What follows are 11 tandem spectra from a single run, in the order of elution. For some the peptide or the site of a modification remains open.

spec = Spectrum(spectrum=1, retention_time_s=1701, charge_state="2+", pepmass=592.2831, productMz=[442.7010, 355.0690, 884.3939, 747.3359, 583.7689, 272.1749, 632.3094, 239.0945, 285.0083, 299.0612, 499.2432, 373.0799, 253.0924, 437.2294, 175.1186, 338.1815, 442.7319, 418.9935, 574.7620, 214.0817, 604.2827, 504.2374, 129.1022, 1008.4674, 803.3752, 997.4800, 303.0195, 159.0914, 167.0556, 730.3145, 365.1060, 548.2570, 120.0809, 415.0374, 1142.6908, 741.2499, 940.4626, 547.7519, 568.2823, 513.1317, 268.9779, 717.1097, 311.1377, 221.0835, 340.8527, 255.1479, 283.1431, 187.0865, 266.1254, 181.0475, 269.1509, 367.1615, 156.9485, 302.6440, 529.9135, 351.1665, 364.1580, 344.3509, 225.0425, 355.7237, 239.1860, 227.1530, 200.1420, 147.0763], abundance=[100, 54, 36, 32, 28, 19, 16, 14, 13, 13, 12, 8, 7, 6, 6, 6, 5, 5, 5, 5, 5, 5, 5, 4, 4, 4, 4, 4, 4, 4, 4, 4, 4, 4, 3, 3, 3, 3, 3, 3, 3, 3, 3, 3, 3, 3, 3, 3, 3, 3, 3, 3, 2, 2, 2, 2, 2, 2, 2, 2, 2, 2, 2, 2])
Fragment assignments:
* 175.1186 = y(1) +R
* 632.3094 = y(6)
* 747.3359 = y(7) +D
* 884.3939 = y(8) +H
* 442.7010 = y(8) 2+
* 997.4800 = y(9) +I
* 499.2432 = y(9) 2+
* 437.2294 = b(3) +WIH
* 730.3145 = y(7)-NH3
* 272.1749 = a(2)
* 583.7689 = p-NH3 2+
* 253.0924 = int. HD
* 159.0914 = immonium W
First choice: WIHDNAASNR
Confidence in the match: strong, 90%

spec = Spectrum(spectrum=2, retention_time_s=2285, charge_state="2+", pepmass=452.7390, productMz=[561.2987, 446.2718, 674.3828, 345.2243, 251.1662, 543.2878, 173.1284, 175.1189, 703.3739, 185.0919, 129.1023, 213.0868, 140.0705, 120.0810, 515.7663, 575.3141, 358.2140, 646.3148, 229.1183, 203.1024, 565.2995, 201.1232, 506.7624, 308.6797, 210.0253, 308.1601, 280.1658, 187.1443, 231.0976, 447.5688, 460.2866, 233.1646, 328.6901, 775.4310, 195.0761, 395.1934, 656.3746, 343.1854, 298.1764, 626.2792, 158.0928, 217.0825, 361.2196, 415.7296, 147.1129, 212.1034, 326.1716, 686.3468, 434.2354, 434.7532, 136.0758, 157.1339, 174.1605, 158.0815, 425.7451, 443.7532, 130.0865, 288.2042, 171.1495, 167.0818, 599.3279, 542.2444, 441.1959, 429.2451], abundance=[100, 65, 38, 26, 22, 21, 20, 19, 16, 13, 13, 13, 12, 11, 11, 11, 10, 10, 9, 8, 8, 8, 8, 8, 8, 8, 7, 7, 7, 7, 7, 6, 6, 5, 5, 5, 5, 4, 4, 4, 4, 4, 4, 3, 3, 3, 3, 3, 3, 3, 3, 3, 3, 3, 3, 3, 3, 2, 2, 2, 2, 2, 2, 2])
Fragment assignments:
* 175.1189 = y(1) +R
* 288.2042 = y(2) +I
* 345.2243 = y(3) +G
* 446.2718 = y(4) +T
* 561.2987 = y(5) +D
* 674.3828 = y(6) +I
* 775.4310 = y(7) +T
* 231.0976 = b(2) +ET
* 158.0928 = y(1)-NH3
* 429.2451 = y(4)-NH3
* 543.2878 = y(5)-H2O
* 656.3746 = y(6)-H2O
* 328.6901 = y(6)-H2O 2+
* 213.0868 = b(2)-H2O
* 326.1716 = b(3)-H2O
* 441.1959 = b(4)-H2O
* 542.2444 = b(5)-H2O
* 203.1024 = a(2)
* 217.0825 = int. DT
* 229.1183 = int. ID
First choice: ETIDTGIR
Confidence in the match: very strong, 99%
Another precursor seems to contribute: SLQDVSVR (2+, m/z 452.25): b(2) 201.1232, y(3) 361.2196, y(4) 460.2866, y(5) 575.3141, y(6) 703.3739

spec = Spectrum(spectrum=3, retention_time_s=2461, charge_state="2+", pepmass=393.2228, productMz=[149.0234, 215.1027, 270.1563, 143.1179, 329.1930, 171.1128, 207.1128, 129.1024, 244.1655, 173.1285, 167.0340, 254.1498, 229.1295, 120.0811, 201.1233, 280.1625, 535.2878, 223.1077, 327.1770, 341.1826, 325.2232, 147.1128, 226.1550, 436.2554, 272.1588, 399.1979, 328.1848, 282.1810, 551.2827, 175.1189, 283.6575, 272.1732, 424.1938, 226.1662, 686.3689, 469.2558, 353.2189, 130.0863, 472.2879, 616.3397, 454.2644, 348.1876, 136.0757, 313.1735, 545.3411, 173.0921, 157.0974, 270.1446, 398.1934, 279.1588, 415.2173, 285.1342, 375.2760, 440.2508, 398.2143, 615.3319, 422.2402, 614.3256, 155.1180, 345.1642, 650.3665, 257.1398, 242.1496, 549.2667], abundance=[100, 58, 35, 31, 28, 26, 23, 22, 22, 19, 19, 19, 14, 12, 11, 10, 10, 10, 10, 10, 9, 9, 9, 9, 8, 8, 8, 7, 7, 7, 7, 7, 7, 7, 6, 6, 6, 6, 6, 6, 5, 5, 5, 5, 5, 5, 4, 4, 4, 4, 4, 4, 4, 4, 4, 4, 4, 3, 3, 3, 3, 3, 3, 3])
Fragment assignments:
* 147.1128 = y(1) +K
* 686.3689 = y(6)
* 215.1027 = b(2) +VD
* 328.1848 = b(3) +I
* 129.1024 = y(1)-H2O
* 130.0863 = y(1)-NH3
* 341.1826 = y(3)-H2O
* 440.2508 = y(4)-H2O
First choice: VDIVPDK
Confidence in the match: weak, 60%
Alternatives: anything else [weak, 40%]

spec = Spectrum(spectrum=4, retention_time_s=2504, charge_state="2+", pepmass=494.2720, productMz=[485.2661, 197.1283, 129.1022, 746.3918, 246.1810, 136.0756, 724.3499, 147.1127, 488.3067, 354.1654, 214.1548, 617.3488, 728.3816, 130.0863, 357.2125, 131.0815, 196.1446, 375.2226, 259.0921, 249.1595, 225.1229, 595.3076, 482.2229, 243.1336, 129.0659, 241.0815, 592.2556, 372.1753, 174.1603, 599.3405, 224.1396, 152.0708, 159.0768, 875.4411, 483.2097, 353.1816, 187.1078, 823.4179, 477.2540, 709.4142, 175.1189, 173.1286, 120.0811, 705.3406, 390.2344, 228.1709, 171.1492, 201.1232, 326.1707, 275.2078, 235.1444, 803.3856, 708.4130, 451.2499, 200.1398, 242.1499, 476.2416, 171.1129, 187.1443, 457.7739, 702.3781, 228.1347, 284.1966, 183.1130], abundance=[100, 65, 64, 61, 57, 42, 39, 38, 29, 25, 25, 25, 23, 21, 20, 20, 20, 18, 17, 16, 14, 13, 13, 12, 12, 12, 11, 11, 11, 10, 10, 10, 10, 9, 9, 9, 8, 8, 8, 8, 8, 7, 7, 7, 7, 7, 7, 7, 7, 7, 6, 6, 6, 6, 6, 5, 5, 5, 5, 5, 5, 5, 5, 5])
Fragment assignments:
* 147.1127 = y(1) +K
* 246.1810 = y(2) +V
* 375.2226 = y(3) +E
* 488.3067 = y(4) +L
* 617.3488 = y(5) +E
* 746.3918 = y(6) +E
* 242.1499 = b(2) +QI
* 129.1022 = y(1)-H2O
* 130.0863 = y(1)-NH3
* 228.1709 = y(2)-H2O
* 357.2125 = y(3)-H2O
* 599.3405 = y(5)-H2O
* 728.3816 = y(6)-H2O
* 224.1396 = b(2)-H2O
* 225.1229 = b(2)-NH3
* 353.1816 = b(3)-H2O
* 354.1654 = b(3)-NH3
* 482.2229 = b(4)-H2O
* 483.2097 = b(4)-NH3
* 595.3076 = b(5)-H2O
* 724.3499 = b(6)-H2O
* 823.4179 = b(7)-H2O
* 214.1548 = a(2)
* 485.2661 = p-H2O 2+
* 241.0815 = int. EE-H2O
* 243.1336 = int. IE
* 259.0921 = int. EE
* 372.1753 = int. IEE
First choice: QIEELEVK
Confidence in the match: very strong, 99%

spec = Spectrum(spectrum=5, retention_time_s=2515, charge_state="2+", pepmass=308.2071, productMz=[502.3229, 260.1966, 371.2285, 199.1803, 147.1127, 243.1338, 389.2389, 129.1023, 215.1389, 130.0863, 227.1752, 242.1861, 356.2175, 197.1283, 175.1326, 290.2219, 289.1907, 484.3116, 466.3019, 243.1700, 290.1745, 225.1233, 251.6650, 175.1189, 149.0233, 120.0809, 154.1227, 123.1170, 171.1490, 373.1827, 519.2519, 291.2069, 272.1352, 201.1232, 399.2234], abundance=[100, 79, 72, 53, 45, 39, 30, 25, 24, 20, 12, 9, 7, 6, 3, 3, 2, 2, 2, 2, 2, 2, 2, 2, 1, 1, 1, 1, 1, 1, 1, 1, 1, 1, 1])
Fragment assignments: nothing assigned
First choice: unknown

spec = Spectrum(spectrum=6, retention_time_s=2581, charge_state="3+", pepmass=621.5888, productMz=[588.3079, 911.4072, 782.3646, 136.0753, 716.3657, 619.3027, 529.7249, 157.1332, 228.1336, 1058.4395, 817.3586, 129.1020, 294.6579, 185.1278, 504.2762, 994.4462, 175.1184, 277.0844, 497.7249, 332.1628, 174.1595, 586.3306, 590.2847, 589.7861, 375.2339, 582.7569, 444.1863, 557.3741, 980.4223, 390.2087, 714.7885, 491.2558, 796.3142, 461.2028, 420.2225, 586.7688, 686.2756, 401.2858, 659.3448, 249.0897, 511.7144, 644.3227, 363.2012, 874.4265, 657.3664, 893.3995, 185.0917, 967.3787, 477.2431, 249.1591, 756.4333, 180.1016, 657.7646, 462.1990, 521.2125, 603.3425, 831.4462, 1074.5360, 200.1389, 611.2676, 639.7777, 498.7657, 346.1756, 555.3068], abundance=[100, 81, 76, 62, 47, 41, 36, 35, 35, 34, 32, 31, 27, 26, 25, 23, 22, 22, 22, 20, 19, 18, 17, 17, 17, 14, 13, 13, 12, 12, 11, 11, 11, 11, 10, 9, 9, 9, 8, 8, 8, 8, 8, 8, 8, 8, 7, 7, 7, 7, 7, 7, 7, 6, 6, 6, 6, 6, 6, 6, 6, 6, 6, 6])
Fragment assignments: nothing assigned
First choice: unassigned
A peptide near this m/z would explain some peaks: ALM[Oxidation]EYDESLR (2+, m/z 621.79): y(1) 175.1184, b(2) 185.1278, b(3) 332.1628, y(3) 375.2339, b(4) 461.2028, y(4) 504.2762, y(5) 619.3027, y(6) 782.3646, y(7) 911.4072, y(8) 1058.4395

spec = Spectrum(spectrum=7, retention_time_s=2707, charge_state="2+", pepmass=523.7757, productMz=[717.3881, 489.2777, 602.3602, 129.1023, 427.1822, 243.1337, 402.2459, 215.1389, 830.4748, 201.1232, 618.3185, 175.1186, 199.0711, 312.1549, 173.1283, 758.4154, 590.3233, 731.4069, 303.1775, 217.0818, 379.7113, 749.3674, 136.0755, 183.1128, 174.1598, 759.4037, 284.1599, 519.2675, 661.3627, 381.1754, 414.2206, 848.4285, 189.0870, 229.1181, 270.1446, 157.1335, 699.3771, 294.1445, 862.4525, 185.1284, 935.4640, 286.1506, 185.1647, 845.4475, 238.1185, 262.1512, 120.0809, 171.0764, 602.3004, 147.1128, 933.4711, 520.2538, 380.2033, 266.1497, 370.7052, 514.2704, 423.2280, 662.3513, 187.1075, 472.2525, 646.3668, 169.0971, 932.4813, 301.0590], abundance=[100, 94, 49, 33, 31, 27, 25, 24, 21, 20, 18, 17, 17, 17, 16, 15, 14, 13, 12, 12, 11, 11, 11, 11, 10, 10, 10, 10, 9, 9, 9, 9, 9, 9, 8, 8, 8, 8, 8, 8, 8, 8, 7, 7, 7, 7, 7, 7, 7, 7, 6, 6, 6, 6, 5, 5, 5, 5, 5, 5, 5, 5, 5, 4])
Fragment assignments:
* 175.1186 = y(1) +R
* 303.1775 = y(2) +Q
* 402.2459 = y(3) +V
* 489.2777 = y(4) +S
* 602.3602 = y(5) +L
* 717.3881 = y(6) +D
* 830.4748 = y(7) +I
* 217.0818 = b(2) +ES
* 286.1506 = y(2)-NH3
* 472.2525 = y(4)-NH3
* 699.3771 = y(6)-H2O
* 199.0711 = b(2)-H2O
* 312.1549 = b(3)-H2O
* 427.1822 = b(4)-H2O
* 189.0870 = a(2)
* 169.0971 = int. SV-H2O
* 173.1283 = int. SI-CO
* 183.1128 = int. SI-H2O
* 187.1075 = int. SV
* 201.1232 = int. SI
* 229.1181 = int. ID
First choice: ESIDLSVQR
Confidence in the match: very strong, 99%

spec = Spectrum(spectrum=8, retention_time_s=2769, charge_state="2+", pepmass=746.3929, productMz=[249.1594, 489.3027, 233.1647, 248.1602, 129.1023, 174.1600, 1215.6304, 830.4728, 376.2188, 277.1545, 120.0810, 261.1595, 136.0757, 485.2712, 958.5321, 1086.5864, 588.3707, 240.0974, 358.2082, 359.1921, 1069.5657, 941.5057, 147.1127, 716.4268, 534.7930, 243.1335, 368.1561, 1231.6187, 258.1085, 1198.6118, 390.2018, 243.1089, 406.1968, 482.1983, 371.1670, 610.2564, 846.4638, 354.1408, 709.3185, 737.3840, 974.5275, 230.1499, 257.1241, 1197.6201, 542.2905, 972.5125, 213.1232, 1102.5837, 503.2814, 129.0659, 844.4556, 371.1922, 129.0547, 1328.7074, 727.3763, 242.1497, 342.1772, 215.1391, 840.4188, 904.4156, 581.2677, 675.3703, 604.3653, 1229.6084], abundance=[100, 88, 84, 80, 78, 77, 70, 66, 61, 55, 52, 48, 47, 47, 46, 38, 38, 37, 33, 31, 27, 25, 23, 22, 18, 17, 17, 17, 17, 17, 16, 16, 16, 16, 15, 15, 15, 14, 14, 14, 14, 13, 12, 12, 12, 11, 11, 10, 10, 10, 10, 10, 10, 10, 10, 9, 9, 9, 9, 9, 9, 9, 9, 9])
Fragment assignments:
* 147.1127 = y(1) +K
* 390.2018 = y(3) +NE
* 503.2814 = y(4) +L
* 958.5321 = y(8)
* 1086.5864 = y(9) +Q
* 1215.6304 = y(10) +E
* 277.1545 = b(2) +LY
* 406.1968 = b(3) +E
* 1102.5837 = b(9)
* 129.1023 = y(1)-H2O
* 485.2712 = y(4)-H2O
* 941.5057 = y(8)-NH3
* 1069.5657 = y(9)-NH3
* 534.7930 = y(9)-H2O 2+
* 1197.6201 = y(10)-H2O
* 1198.6118 = b(10)-H2O
* 249.1594 = a(2)
* 737.3840 = p-H2O 2+
* 371.1922 = int. QEL
* 136.0757 = immonium Y
First choice: LYEQELGRLNEK
Confidence in the match: moderate, 75%
Alternatives: LYEQELGRLENK [very weak, 10%]; anything else [very weak, 15%]
The peaks leave doubt about the order of one residue pair.

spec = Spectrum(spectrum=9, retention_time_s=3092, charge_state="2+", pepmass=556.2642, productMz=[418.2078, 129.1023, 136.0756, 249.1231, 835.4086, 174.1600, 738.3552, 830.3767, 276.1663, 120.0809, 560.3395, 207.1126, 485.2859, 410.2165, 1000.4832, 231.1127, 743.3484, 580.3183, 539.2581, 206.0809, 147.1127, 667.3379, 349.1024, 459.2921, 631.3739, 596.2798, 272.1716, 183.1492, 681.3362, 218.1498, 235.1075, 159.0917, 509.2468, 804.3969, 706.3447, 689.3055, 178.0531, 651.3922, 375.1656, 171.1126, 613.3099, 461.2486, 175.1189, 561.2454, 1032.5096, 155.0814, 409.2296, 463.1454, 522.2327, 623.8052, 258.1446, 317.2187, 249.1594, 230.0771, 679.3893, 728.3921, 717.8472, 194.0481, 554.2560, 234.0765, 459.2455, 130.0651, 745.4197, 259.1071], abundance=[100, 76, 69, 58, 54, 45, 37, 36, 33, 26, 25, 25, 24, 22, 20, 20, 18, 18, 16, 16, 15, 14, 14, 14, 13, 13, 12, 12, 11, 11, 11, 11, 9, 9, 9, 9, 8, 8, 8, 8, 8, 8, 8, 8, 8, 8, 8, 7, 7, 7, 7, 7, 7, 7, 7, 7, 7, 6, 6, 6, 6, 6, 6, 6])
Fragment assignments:
* 147.1127 = y(1) +K
* 461.2486 = y(3) +WQ
* 681.3362 = y(5) +GY
* 738.3552 = y(6) +G
* 835.4086 = y(7) +P
* 418.2078 = y(7) 2+
* 129.1023 = y(1)-H2O
* 258.1446 = y(2)-NH3
* 259.1071 = b(2)-H2O
* 249.1231 = a(2)
* 375.1656 = int. PGGY
* 561.2454 = int. PGGYW
* 689.3055 = int. PGGYWQ
* 120.0809 = immonium F
* 136.0756 = immonium Y
* 159.0917 = immonium W
First choice: EFPGGYWQK
Confidence in the match: strong, 85%
Alternatives: anything else [very weak, 15%]

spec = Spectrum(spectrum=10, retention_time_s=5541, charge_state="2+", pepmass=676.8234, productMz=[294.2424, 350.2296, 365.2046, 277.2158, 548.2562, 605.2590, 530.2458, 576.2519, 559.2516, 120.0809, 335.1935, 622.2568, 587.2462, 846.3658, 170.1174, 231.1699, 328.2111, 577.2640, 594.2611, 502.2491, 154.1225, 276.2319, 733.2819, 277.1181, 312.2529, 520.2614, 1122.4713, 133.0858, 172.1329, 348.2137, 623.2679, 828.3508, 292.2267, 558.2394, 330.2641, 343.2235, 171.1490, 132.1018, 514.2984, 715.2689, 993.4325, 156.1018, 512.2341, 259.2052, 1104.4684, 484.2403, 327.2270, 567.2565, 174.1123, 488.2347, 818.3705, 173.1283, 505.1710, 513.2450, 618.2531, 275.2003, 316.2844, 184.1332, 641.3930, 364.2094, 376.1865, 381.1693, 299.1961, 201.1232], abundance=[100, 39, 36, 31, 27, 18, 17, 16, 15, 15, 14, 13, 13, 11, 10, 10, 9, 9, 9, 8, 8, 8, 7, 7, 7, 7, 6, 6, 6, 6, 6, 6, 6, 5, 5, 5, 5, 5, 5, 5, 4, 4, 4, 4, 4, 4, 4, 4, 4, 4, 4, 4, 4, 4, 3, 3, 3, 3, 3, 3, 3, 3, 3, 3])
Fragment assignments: nothing assigned
First choice: unassigned

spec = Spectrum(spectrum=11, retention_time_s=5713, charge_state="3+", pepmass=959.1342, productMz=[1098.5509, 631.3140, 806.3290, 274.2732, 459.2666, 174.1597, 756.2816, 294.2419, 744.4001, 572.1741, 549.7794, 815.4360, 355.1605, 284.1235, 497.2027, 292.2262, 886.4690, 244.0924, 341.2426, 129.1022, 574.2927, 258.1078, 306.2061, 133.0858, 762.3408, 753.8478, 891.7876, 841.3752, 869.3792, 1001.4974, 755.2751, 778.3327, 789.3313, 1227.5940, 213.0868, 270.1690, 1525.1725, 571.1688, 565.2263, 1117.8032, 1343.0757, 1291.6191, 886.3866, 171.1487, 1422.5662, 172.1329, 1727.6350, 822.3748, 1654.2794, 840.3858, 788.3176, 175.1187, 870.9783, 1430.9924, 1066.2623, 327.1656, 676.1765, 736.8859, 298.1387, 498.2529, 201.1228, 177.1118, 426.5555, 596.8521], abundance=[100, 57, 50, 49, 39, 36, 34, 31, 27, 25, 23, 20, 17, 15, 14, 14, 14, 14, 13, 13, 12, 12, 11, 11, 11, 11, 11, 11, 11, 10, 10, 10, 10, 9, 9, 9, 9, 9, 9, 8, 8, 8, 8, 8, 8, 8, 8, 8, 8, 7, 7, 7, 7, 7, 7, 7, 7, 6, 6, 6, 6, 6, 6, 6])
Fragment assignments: nothing assigned
First choice: no peptide assigned

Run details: The sample derives from Candida albicans. Experimental condition: strain: SC5314; material: biofilm-derived extracellular vesicles; medium: RPMI 1640 with HEPES; time: 48 h biofilm growth. Proteins were subjected to digestion with trypsin. Analysis was carried out on Q Exactive HF.